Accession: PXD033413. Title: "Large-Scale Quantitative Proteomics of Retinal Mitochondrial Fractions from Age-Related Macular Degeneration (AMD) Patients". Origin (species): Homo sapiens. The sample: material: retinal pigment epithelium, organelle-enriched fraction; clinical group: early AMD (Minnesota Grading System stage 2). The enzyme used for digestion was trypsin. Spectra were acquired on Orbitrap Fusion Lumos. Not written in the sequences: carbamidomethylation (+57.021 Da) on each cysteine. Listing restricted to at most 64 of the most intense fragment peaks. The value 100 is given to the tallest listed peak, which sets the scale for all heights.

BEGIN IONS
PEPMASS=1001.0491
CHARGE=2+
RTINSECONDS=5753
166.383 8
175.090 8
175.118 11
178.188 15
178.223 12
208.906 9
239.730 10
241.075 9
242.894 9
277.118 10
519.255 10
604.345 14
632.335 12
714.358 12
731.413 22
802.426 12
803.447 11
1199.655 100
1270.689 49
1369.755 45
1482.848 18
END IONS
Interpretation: KFNEIVAPGSVQCLAVLR
How sure: 0.90
Elemental formula: C89H149N25O25S
Theoretical neutral mass: 2000.0877 Da
Precursor error: -2.0 ppm
Explained intensity: 69%
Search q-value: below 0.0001
Stretches of unproven order: K1-E4, P8-Q12, C13-L17
Interpreted peaks:
* 1199.655 = y11
* 1270.689 = b12
* 1369.755 = y13
* 731.413 = b6
* 1482.848 = y14
* 604.345 = a5
* 632.335 = b5
* 175.118 = y1
* 519.255 = b4